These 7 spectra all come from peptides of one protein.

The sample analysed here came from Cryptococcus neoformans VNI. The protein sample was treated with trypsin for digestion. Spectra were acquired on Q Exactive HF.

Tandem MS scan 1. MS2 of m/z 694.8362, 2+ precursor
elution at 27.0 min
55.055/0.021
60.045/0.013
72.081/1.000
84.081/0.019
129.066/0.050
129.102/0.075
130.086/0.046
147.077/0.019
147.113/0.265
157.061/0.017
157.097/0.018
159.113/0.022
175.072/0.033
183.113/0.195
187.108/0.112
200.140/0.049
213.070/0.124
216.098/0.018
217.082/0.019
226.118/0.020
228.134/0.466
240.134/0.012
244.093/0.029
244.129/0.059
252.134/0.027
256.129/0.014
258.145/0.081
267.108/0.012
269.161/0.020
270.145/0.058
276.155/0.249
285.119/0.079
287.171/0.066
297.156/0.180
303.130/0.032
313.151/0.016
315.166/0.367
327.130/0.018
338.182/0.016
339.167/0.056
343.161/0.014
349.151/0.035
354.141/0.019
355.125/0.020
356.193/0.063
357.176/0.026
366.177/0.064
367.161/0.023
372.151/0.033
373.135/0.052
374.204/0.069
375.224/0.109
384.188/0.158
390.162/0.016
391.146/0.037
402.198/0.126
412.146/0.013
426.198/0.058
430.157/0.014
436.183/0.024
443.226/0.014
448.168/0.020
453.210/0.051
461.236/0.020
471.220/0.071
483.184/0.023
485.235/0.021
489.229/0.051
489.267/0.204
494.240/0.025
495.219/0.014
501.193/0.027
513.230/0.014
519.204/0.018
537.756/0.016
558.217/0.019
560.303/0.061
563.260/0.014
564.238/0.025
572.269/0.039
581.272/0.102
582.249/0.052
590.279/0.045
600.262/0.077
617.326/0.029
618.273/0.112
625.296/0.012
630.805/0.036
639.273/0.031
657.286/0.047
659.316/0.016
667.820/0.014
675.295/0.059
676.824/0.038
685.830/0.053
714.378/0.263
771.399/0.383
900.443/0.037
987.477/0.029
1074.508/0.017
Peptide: AGVSSSEGPGANVEK (confidence 99%)
Matched peaks: 60.045: imm S | 72.081: imm V | 84.081: imm K-NH3 | 129.066: b2 | 129.102: y1-H2O | 130.086: y1-NH3 | 147.077: SS-CO internal | 147.113: y1 | 157.061: SS-H2O internal | 157.097: GV internal | 159.113: VS-CO internal | 175.072: SS internal | 187.108: VS internal | 200.140: a3 | 217.082: SE internal | 226.118: PGA internal | 228.134: b3 | 244.129: GVS internal | 258.145: y2-H2O | 276.155: y2 | 287.171: a4 | 297.156: b4-H2O | 315.166: b4 | 343.161: NVE internal | 374.204: a5 | 375.224: y3 | 384.188: b5-H2O | 391.146: SSSE internal | 402.198: b5 | 461.236: a6 | 471.220: b6-H2O | 485.235: y10-H2O++ | 489.229: b6 | 489.267: y4 | 494.240: y10++ | 537.756: y11++ | 560.303: y5 | 572.269: y12-H2O++ | 581.272: y12++ | 590.279: a7 | 600.262: b7-H2O | 617.326: y6 | 618.273: b7 | 630.805: y13++ | 657.286: b8-H2O | 659.316: y14++ | 675.295: b8 | 685.830: prec-H2O++ | 714.378: y7 | 771.399: y8 | 900.443: y9 | 987.477: y10 | 1074.508: y11

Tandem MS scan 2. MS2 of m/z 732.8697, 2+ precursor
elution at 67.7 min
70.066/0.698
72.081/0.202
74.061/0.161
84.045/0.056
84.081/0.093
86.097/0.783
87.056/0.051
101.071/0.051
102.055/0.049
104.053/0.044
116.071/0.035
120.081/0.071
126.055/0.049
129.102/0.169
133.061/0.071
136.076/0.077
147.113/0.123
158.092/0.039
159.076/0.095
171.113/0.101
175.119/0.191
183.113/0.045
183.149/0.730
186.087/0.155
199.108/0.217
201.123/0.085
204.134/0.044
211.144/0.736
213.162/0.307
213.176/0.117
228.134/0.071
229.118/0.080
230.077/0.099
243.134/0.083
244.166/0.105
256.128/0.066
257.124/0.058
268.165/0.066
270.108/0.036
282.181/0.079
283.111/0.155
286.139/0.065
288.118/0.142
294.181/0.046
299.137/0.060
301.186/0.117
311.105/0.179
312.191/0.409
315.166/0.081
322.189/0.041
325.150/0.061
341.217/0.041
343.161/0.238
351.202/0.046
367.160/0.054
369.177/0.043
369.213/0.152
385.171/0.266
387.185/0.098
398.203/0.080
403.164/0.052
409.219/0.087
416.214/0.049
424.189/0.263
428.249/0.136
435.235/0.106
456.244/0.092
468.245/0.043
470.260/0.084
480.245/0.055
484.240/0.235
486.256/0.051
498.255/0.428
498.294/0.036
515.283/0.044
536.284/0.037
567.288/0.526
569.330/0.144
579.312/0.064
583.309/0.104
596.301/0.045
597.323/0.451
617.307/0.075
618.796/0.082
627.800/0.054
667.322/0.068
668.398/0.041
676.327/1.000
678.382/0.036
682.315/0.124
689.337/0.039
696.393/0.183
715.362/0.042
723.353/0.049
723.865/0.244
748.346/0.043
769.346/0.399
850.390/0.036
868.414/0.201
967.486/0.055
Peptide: LPTGEVVSDGTSFR (confidence 99%)
Matched peaks: 70.066: imm P | 72.081: imm V | 74.061: imm T | 84.045: imm E-H2O | 86.097: imm L/I | 102.055: imm E | 120.081: imm F | 158.092: y1-NH3 | 159.076: TG internal | 171.113: PT-CO internal | 175.119: y1 | 183.149: a2 | 199.108: PT internal | 201.123: EV-CO internal | 211.144: b2 | 229.118: EV internal | 256.128: PTG internal | 270.108: TGE-H2O internal | 286.139: GEV internal | 288.118: TGE internal | 294.181: b3-H2O | 312.191: b3 | 322.189: y2 | 341.217: a4 | 351.202: b4-H2O | 369.213: b4 | 385.171: PTGE internal | 387.185: TGEV internal | 409.219: y3 | 470.260: a5 | 480.245: b5-H2O | 484.240: PTGEV internal | 498.255: b5 | 567.288: y5 | 569.330: a6 | 579.312: b6-H2O | 583.309: PTGEVV internal | 597.323: b6 | 618.796: y12-H2O++ | 627.800: y12++ | 667.322: y13-H2O++ | 668.398: a7 | 676.327: y13++ | 678.382: b7-H2O | 682.315: y6 | 696.393: b7 | 723.865: prec-H2O++ | 769.346: y7 | 868.414: y8 | 967.486: y9

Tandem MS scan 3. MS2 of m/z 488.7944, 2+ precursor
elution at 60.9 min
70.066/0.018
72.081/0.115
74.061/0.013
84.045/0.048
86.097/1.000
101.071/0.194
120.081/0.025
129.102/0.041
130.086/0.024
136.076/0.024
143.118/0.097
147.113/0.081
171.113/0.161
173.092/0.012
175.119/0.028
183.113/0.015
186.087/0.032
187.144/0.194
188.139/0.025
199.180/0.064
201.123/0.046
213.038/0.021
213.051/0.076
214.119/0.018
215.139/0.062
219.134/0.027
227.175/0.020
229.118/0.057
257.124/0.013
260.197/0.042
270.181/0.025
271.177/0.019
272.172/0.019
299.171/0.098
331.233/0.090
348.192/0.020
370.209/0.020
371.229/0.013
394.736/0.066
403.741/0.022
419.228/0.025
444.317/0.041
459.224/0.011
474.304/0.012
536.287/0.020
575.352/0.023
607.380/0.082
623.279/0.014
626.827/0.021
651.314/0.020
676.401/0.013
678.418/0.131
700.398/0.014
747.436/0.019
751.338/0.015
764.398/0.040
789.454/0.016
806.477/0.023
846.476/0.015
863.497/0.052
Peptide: LGQAYIALK (confidence 99%)
Matched peaks: 84.045: imm Q-NH3 | 86.097: imm L/I | 101.071: imm Q | 129.102: y1-H2O | 130.086: y1-NH3 | 136.076: imm Y | 143.118: a2 | 147.113: y1 | 171.113: b2 | 186.087: GQ internal | 257.124: GQA internal | 260.197: y2 | 271.177: a3 | 299.171: b3 | 331.233: y3 | 348.192: AYI internal | 370.209: b4 | 403.741: y7++ | 419.228: AYIA internal | 444.317: y4 | 607.380: y5 | 678.418: y6 | 789.454: y7-NH3 | 806.477: y7 | 846.476: y8-NH3 | 863.497: y8

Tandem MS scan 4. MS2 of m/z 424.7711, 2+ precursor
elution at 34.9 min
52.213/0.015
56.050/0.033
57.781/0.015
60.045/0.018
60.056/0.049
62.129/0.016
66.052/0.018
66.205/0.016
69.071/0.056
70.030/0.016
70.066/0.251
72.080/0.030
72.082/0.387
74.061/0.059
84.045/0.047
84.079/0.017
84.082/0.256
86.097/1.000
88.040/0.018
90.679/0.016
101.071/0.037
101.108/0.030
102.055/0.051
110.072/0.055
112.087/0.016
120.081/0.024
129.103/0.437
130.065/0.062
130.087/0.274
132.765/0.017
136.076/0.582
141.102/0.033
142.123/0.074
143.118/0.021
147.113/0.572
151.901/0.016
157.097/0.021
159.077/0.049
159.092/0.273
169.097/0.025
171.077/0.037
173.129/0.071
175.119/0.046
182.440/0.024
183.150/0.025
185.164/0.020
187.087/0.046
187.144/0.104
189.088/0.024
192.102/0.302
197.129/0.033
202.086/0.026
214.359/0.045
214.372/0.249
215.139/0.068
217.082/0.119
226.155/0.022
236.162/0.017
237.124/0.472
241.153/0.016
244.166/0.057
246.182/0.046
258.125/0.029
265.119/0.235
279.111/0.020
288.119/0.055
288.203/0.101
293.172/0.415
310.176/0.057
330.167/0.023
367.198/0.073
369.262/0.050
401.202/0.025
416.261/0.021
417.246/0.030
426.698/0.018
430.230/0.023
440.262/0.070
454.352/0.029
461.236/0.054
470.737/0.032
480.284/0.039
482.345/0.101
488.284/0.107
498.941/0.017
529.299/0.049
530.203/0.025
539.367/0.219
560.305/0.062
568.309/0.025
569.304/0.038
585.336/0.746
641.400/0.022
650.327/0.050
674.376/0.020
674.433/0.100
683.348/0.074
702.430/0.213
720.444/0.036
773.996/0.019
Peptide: RLVIGYK (confidence 85%)
Matched peaks: 72.082: imm V | 84.082: imm K-NH3 | 86.097: imm L/I | 101.108: imm K | 112.087: imm R-NH3 | 129.103: y1-H2O | 130.087: y1-NH3 | 136.076: imm Y | 147.113: y1 | 310.176: y2 | 367.198: y3 | 369.262: b3 | 416.261: prec-NH3++ | 454.352: a4 | 480.284: y4 | 482.345: b4 | 539.367: b5 | 674.433: a6 | 702.430: b6

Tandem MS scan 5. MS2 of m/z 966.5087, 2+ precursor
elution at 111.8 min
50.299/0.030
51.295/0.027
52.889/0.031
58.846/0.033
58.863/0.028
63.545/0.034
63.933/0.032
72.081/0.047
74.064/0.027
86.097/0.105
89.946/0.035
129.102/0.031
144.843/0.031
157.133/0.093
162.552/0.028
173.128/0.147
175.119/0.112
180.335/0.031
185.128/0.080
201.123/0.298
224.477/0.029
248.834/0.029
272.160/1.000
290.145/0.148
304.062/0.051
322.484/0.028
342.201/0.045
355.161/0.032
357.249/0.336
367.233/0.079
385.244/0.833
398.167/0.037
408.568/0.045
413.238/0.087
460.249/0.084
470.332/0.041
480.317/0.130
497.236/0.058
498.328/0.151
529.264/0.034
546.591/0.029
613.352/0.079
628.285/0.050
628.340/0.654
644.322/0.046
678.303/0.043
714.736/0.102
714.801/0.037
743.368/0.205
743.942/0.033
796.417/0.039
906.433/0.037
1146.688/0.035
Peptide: TVAIIDGSGVLYDPAGLDR (confidence 99%)
Matched peaks: 72.081: imm V | 86.097: imm L/I | 157.133: AI-CO internal | 173.128: a2 | 175.119: y1 | 185.128: AI internal | 201.123: b2 | 272.160: b3 | 290.145: y2 | 342.201: IID internal | 357.249: a4 | 367.233: b4-H2O | 385.244: b4 | 413.238: AIID internal | 460.249: y4 | 470.332: a5 | 480.317: b5-H2O | 498.328: b5 | 613.352: b6 | 628.340: y6 | 743.368: y7 | 796.417: b9-H2O | 906.433: y8

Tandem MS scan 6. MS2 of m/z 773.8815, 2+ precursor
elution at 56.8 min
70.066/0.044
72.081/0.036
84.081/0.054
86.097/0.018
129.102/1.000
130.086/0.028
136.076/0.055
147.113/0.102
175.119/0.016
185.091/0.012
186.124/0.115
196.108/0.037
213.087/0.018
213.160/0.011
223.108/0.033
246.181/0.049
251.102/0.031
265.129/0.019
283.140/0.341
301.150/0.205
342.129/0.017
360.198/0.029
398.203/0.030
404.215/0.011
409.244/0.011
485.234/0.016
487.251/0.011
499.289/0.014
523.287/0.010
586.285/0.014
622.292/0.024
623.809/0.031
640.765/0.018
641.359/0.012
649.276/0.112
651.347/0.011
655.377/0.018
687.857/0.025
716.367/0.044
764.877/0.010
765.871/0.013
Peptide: DGKPSTFYQNYVK (confidence 99%)
Matched peaks: 70.066: imm P | 72.081: imm V | 84.081: imm K-NH3 | 129.102: y1-H2O | 130.086: y1-NH3 | 136.076: imm Y | 147.113: y1 | 246.181: y2 | 283.140: b3-H2O | 301.150: b3 | 398.203: b4 | 409.244: y3 | 485.234: b5 | 523.287: y4 | 586.285: b6 | 623.809: y10++ | 651.347: y5 | 687.857: y11++ | 716.367: y12++ | 764.877: prec-H2O++

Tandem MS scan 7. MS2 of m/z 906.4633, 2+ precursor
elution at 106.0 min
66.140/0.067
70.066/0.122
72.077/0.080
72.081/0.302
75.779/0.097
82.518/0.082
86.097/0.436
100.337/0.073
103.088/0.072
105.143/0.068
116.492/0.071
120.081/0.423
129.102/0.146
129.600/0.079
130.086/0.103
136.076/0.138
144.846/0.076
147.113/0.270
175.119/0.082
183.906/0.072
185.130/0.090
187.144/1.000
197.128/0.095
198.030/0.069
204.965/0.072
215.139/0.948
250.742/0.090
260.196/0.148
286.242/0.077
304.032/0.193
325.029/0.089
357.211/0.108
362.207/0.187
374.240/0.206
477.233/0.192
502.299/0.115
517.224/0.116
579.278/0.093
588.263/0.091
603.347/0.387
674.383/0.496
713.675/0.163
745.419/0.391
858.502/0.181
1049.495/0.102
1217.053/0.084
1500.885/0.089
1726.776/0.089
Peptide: TLFDENYALAATQNLK (confidence 99%)
Matched peaks: 86.097: imm L/I | 120.081: imm F | 129.102: y1-H2O | 130.086: y1-NH3 | 136.076: imm Y | 147.113: y1 | 185.130: AL internal | 187.144: a2 | 197.128: b2-H2O | 215.139: b2 | 260.196: y2 | 357.211: y3-NH3 | 362.207: b3 | 374.240: y3 | 477.233: b4 | 502.299: y4 | 588.263: b5-H2O | 603.347: y5 | 674.383: y6 | 745.419: y7 | 858.502: y8 | 1049.495: b9-H2O

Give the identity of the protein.
NAD-specific glutamate dehydrogenase (CNAG_00879, J9VU39).

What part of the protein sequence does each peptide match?
AGVSSSEGPGANVEK (153-167), RLVIGYK (274-280), LGQAYIALK (387-395), TLFDENYALAATQNLK (579-594), TVAIIDGSGVLYDPAGLDR (750-768), LPTGEVVSDGTSFR (805-818), DGKPSTFYQNYVK (920-932).

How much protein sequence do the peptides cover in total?
The peptides include 93 of the 1056 residues of the protein (9%).